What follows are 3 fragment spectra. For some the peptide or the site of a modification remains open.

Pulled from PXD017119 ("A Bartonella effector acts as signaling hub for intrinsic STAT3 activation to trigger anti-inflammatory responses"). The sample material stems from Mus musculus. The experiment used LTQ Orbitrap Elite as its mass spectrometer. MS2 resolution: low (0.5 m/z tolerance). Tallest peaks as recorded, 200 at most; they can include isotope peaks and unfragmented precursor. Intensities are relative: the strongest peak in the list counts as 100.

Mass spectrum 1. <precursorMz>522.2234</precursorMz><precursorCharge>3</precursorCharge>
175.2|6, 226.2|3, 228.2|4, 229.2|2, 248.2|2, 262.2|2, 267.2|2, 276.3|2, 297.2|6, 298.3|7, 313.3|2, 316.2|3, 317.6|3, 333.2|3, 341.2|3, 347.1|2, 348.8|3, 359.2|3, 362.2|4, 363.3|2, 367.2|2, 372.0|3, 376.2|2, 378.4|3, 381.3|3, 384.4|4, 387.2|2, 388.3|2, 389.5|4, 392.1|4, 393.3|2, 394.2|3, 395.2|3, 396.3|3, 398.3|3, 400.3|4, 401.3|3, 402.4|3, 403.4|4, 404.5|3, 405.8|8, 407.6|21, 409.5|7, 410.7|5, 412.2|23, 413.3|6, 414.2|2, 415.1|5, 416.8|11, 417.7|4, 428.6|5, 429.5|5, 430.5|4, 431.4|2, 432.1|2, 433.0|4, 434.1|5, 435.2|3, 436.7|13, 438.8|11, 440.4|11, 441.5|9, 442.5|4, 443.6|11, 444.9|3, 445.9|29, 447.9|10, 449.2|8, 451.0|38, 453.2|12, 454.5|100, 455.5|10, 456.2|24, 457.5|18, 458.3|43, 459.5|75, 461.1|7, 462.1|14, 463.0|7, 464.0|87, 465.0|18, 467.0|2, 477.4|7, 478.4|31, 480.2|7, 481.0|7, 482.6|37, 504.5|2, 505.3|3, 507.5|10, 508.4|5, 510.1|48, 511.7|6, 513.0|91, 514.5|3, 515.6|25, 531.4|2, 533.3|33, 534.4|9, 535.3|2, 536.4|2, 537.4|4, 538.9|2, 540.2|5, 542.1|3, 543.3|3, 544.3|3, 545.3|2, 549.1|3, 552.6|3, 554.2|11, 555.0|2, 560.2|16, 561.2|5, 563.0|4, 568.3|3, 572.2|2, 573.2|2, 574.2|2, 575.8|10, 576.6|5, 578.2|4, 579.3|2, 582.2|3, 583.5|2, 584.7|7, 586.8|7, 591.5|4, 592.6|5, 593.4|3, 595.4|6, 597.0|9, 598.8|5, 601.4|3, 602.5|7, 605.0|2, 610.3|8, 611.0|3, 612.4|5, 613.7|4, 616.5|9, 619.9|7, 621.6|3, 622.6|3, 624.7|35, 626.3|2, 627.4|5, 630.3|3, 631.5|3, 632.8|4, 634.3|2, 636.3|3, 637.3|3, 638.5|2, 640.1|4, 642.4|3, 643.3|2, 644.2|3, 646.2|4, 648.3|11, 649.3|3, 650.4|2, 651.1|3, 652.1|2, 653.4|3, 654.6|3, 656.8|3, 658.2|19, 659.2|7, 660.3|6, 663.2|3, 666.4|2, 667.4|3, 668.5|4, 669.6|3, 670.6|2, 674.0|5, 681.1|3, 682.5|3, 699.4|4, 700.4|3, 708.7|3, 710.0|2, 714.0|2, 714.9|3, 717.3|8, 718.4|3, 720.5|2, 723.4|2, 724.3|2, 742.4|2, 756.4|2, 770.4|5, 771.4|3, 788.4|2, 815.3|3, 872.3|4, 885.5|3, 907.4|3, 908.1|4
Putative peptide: SC[Carbamidomethyl]S[Phospho]KDPSGAHPSVR (prob. 70%); alternatively S[Phospho]C[Carbamidomethyl]SKDPSGAHPSVR (prob. 25%)
Fragment matches for the leading candidate:
y1: 175.2
b3: 415.1
b9-H3PO4²⁺: 436.7
y9²⁺: 454.5
y4: 458.3
b10²⁺ or b11-H3PO4²⁺: 554.2
b5-H3PO4: 560.2
b5-H3PO4+i: 561.2
y11²⁺: 575.8
y12-H3PO4²⁺: 610.3
y6-H2O: 648.3
y6-H2O+i: 649.3
b5: 658.2
b5+i: 659.2
y6: 666.4

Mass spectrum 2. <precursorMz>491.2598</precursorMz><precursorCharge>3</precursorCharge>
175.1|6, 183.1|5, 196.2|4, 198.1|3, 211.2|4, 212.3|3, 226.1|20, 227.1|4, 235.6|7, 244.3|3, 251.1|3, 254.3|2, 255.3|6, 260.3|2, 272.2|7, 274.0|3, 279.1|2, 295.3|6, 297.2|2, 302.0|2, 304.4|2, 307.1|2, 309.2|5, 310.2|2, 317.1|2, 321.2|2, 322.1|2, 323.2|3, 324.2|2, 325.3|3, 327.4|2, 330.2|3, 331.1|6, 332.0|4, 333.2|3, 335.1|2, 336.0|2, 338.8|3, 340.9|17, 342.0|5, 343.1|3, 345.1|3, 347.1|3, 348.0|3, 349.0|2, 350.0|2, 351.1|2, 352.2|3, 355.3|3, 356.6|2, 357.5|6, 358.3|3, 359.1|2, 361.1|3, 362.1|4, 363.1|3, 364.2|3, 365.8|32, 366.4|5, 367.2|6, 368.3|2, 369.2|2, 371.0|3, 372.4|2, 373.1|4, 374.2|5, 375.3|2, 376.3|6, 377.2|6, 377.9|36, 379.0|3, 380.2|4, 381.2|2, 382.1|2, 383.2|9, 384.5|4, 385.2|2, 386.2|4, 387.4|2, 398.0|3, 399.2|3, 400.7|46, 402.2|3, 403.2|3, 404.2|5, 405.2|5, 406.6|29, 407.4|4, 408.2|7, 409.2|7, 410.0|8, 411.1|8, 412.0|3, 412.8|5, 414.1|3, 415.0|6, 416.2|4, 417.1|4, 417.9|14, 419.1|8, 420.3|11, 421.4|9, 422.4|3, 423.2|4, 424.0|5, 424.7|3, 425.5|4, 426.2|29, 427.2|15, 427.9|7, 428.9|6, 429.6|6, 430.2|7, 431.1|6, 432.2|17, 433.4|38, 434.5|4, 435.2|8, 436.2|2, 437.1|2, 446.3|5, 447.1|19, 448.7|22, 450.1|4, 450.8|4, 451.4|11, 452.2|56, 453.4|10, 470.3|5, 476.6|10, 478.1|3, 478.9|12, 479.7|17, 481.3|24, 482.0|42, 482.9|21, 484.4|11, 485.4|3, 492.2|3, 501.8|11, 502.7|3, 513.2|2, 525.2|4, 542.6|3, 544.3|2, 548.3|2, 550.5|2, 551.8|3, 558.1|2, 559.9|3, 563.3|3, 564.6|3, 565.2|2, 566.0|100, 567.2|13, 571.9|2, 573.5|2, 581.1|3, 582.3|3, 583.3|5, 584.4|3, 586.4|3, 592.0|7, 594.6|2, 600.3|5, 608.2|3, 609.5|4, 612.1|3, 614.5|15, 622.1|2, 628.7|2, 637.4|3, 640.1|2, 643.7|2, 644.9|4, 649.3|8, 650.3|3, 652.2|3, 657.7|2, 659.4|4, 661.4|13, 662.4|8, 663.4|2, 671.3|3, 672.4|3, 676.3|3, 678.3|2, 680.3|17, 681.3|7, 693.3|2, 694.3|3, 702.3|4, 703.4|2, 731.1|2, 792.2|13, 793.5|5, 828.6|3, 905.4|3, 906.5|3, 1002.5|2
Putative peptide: SSS[Phospho]PKPKPLPTPR (prob. 60%); alternatively S[Phospho]SSPKPKPLPTPR (prob. 20%); alternatively SS[Phospho]SPKPKPLPTPR (prob. 20%)
Fragment matches for the leading candidate:
y2: 272.2
y6²⁺: 340.9
y10³⁺: 377.9
a4: 411.1
y11³⁺ or b12³⁺: 433.4
y4: 470.3
b9²⁺ or b10-H3PO4²⁺: 501.8
y10²⁺: 566.0
y5: 583.3
y6: 680.3
y6+i: 681.3
b7: 792.2
b9: 1002.5

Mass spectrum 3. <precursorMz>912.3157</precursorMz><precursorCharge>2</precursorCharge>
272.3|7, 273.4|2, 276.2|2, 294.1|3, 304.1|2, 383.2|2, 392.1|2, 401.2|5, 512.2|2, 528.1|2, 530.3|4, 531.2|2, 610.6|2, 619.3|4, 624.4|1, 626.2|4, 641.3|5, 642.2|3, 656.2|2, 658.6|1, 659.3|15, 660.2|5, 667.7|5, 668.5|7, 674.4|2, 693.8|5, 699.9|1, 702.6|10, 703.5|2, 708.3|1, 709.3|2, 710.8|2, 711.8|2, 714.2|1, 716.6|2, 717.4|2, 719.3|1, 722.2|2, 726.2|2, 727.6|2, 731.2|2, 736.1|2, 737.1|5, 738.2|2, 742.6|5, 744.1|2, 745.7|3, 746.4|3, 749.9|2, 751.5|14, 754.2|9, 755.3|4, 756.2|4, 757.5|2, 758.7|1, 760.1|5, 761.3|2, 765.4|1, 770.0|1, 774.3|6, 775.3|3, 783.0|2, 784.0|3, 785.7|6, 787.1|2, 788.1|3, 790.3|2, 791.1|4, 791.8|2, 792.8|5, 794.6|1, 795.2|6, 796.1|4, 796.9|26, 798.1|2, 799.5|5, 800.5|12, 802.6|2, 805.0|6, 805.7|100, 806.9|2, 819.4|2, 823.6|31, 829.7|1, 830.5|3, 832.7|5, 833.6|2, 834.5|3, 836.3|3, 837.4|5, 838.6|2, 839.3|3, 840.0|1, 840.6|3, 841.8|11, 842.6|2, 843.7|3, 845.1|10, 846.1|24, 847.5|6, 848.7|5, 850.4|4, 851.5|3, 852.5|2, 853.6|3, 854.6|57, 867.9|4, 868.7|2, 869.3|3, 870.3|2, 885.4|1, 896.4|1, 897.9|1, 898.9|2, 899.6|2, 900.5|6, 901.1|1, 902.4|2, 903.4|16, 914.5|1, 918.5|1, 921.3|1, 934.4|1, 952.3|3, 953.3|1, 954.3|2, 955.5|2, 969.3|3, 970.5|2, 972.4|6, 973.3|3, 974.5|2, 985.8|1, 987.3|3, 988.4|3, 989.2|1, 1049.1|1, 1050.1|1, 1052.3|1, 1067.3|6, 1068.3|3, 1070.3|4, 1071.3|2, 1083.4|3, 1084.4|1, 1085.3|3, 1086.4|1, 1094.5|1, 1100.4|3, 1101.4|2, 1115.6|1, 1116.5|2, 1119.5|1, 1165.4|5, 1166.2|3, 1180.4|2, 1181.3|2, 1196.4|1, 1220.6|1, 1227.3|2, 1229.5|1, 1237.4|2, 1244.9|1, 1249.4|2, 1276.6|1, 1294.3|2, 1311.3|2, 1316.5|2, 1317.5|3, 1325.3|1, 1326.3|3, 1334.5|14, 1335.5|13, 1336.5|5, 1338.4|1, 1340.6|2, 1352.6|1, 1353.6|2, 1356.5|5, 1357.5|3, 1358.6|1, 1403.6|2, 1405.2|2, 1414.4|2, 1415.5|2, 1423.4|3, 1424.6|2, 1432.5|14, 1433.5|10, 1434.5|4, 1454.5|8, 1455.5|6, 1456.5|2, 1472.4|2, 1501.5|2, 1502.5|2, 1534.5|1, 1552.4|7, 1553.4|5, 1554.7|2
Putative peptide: HSS[Phospho]PHQS[Phospho]EDEEEPR (prob. 95%)
Fragment matches:
y2: 272.3
b3-H3PO4: 294.1
y3-H2O: 383.2
b3: 392.1
y3: 401.2
y4: 530.3
y4+i: 531.2
b5: 626.2
y5-H2O: 641.3
b6-H3PO4: 656.2
y5: 659.3
y5+i: 660.2
y12-H3PO4²⁺: 751.5
b6: 754.2
b6+i: 755.3
y6: 774.3
y6+i: 775.3
y12²⁺: 800.5
b8-H3PO4: 952.3
b8-H3PO4+i: 953.3
y8-H3PO4: 972.4
y8-H3PO4+i: 973.3
b9-H3PO4: 1067.3
b9-H3PO4+i: 1068.3
y8: 1070.3
y8+i: 1071.3
y9-H3PO4: 1100.4
y9-H3PO4+i: 1101.4
b9: 1165.4
b9+i: 1166.2
b10-H3PO4: 1196.4
y10-H2O: 1317.5
y11-H3PO4: 1334.5
b11: 1423.4
y11: 1432.5
y11+i: 1433.5
b12-H3PO4: 1454.5
b12-H3PO4+i: 1455.5
y12-H3PO4: 1501.5
y12-H3PO4+i: 1502.5
b12: 1552.4
b12+i: 1553.4